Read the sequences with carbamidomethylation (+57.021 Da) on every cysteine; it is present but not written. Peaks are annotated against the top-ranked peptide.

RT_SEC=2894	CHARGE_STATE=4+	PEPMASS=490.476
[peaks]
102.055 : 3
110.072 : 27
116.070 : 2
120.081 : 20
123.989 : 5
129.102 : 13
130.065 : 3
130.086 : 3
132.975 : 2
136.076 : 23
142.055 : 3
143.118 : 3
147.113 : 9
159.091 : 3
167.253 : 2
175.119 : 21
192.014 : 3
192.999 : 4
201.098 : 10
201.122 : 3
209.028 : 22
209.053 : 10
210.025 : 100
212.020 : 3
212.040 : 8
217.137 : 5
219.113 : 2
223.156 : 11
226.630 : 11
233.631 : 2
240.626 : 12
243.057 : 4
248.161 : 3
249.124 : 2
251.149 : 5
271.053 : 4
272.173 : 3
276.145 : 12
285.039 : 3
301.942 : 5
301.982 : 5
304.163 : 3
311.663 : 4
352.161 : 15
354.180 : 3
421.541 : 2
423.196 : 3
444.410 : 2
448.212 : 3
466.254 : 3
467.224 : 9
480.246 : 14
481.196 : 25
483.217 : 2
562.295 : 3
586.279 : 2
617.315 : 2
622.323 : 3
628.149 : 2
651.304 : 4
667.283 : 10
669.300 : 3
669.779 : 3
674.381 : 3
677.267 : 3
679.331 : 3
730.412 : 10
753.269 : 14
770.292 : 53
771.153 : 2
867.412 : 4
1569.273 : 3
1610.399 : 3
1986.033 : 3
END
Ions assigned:
102.055,E immonium
110.072,H immonium
120.081,F immonium
129.102,y1-H2O
130.086,y1-NH3
147.113,y1
159.091,W immonium
240.626,b3++
276.145,b4++
311.663,b5++
423.196,y3
480.246,b3
586.279,b10++
622.323,b5
651.304,y5
669.300,y11++
Proposed peptide: RWHAAFTEDGHLDM(ox)EK [90%]
Chemical formula: C85H123N25O27S
Calculated monoisotopic mass: 1957.8741 Da
Matched intensity: 22%
Cleavages seen: 7 of 15
Observed mass: 1957.875 Da
Residues whose order the peaks leave open: R1-H3, F6-G10, L12-D13, M14-E15

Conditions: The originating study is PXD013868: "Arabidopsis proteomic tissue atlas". Organism(s): Arabidopsis thaliana. Recorded for this sample: strain: Columbia-0; genotype: wild type. The peptides come from proteins digested with trypsin. Spectra were acquired by HCD fragmentation; the instrument was Q Exactive HF.